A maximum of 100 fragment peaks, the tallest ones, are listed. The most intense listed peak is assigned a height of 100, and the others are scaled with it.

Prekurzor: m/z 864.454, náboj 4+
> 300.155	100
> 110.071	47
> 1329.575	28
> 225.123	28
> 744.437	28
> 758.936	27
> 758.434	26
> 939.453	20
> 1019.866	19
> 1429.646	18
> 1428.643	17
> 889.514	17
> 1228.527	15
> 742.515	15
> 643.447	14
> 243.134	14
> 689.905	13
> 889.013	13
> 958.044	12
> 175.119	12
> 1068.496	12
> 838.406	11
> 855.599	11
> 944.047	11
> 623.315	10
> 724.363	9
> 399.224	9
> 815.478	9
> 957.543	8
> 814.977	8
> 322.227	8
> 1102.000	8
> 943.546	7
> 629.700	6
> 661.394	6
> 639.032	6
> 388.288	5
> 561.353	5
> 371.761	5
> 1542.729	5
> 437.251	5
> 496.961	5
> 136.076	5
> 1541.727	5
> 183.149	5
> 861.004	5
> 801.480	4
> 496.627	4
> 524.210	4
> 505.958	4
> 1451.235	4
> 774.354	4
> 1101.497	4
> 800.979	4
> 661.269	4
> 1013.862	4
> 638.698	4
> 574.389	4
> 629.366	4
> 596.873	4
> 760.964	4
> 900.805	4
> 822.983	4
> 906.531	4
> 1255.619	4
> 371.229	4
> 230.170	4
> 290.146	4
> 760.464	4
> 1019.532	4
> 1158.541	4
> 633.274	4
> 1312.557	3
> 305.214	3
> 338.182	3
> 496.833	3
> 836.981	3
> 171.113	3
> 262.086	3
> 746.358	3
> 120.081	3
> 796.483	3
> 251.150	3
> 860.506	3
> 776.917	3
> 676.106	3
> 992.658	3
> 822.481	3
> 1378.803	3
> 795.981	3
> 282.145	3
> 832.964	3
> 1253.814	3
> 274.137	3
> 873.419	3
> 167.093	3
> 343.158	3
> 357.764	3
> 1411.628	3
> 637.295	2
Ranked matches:
1. [Acetyl]-SIGVPIK[TMTpro]VLHEAEGHIVTC[Carbamidomethyl]ETNTGEVYR - confident, 99%
Modifications: acetylation on the N-terminus, a TMTpro tag on K7 and carbamidomethylation on C19
Formula: C145[13C]7H245N39[15N]2O48S
Calculated mass: 3453.7887 Da
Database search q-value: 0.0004
Organism: Mus musculus
Stretches of unproven order: S1-I2, P5-L9, H10-E11, G24-E25
Labelled peaks:
- 175.119: y1+ +R
- 338.182: y2+ +Y
- 437.251: y3+ +V
- 623.315: y5+ +GE
- 724.363: y6+ +T
- 838.406: y7+ +N
- 939.453: y8+ +T
- 1068.496: y9+ +E
- 1228.527: y10+ +C[Carbamidomethyl]
- 1329.575: y11+ +T
- 1428.643: y12+ +V
- 1541.727: y13+ +I
- 1101.497: y19++
- 1019.532: y24+++
- 243.134: b2+ +[Acetyl]-SI
- 300.155: b3+ +G
- 399.224: b4+ +V
- 1253.814: b9+
- 760.464: b11++ +HE
- 795.981: b12++ +A
- 860.506: b13++ +E
- 889.013: b14++ +G
- 957.543: b15++ +H
- 638.698: b15+++
- 1312.557: y11-NH3+
- 1411.628: y12-NH3+
- 225.123: b2-H2O+
- 282.145: b3-H2O+
- 371.229: a4+
- 171.113: int(IG)
- 251.150: int(LH)
- 262.086: int(TC[Carbamidomethyl])
- 643.447: int(PIK[TMTpro])
- 742.515: int(VPIK[TMTpro])
- 855.599: int(PIK[TMTpro]VL)
- 992.658: int(PIK[TMTpro]VLH)
- 110.071: H immonium
- 136.076: Y immonium
- 305.214: whole tag
- 639.032: b15+++ isotope
- 760.964: b11++ isotope
- 796.483: b12++ isotope
- 861.004: b13++ isotope
- 889.514: b14++ isotope
- 958.044: b15++ isotope
- 1102.000: y19++ isotope
- 1429.646: y12+ isotope
- 1542.729: y13+ isotope

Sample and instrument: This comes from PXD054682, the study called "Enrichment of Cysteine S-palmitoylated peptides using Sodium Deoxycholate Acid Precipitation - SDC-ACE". The study's record names Acyrthosiphon pisum and Mus musculus. Sample details: material: tissue membrane protein fraction (pooled TMT mix of six tissues); tmt channels: kidney, heart, brain, liver, brown adipose tissue, white adipose tissue (2 replicates each), tissue mixture; extract: SDC-ACE enriched de-palmitoylated peptides; method: TMTpro labelling, high pH RP fractionation, Orbitrap Exploris 480, HCD; fraction: high pH fraction 04. The enzyme used for digestion was trypsin. The fragments were produced by HCD.